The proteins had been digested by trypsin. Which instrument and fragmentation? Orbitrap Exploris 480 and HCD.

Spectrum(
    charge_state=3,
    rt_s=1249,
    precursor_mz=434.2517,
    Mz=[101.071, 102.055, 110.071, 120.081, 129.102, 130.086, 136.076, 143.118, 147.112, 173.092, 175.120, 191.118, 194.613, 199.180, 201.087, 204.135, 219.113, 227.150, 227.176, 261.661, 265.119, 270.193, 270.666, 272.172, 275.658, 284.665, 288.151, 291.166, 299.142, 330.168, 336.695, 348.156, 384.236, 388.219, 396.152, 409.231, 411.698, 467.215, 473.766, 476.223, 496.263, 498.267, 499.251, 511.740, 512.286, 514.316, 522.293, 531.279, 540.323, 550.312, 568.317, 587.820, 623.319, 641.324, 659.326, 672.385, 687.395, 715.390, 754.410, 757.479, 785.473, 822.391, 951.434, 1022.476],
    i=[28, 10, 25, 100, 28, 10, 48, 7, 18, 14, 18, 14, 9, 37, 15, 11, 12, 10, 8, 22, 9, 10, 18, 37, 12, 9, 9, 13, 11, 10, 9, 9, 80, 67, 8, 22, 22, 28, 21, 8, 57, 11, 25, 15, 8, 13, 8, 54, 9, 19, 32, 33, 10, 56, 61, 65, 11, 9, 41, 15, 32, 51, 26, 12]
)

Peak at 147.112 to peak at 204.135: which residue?
The gap comes to 57.023. The residue that fits is glycine (G), residue mass 57.021.

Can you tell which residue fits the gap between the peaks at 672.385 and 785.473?
The gap is 113.088, which matches leucine or isoleucine (L/I), residue mass 113.084.

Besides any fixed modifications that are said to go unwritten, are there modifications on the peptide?
None.

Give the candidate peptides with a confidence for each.
- MRIITGLQPSGK | high

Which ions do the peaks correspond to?
101.07 (immonium Q), 129.10 (y1-H2O), 130.09 (y1-NH3), 147.11 (y1), 194.61 (y4(2+)), 204.14 (y2), 288.15 (b2), 291.17 (y3), 336.70 (b6(2+)), 384.24 (b7-H2O(2+)), 388.22 (y4), 498.27 (y5-H2O), 499.25 (y5-NH3), 514.32 (b4), 672.39 (b6), 757.48 (a7), 785.47 (b7)
Further peaks fit a co-eluting peptide: LRNPSFAEYYSHPR (4+), giving 175.12 (y1), 270.19 (b2), 272.17 (y2), 409.23 (y3), 496.26 (y4), 568.32 (b5), 659.33 (y5), 715.39 (b6), 822.39 (y6), 951.43 (y7), 1022.48 (y8)